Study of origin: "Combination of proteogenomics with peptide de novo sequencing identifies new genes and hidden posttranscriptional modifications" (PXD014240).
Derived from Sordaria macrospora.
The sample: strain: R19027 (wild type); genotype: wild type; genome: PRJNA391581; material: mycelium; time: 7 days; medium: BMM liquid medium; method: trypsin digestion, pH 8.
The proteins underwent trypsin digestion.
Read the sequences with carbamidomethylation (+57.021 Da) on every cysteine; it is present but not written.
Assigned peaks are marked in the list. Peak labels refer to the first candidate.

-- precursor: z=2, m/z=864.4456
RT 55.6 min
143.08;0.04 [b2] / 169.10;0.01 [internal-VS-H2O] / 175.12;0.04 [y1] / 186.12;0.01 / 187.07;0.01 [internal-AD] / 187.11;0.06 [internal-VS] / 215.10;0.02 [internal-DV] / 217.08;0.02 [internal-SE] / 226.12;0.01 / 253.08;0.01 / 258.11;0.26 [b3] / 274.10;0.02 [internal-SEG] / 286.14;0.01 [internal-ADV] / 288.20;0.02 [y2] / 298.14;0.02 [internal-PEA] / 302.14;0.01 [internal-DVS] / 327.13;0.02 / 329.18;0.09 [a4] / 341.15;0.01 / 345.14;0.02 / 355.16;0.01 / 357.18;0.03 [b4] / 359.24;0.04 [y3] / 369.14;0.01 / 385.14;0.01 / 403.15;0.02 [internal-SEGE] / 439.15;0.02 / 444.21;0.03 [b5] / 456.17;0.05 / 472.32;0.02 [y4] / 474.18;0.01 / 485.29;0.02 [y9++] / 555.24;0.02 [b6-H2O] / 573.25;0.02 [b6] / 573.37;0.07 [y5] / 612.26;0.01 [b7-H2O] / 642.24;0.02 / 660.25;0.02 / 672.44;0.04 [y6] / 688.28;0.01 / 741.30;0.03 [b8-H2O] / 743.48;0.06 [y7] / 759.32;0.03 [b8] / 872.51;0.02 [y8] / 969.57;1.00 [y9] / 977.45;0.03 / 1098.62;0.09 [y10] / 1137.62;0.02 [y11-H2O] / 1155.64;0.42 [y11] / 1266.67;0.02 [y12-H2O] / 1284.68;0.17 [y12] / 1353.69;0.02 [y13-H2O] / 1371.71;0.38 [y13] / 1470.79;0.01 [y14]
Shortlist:
1. AADVSEGEPEAVTLAIR: very strong, 99%
PTMs: none; Molecular formula: C73H122N20O28; Share of listed intensity explained: 92%; Backbone bonds with an ion: 15 of 16; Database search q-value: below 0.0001; From protein: RanBD1 domain-containing protein (SMACR_01879, A0A8S8ZYP0); Protein positions: 187-203; Taxon: Sordaria macrospora; Neutral mass: 1726.877 Da; Termini: one end was not made by the enzyme; Order taken from the database: none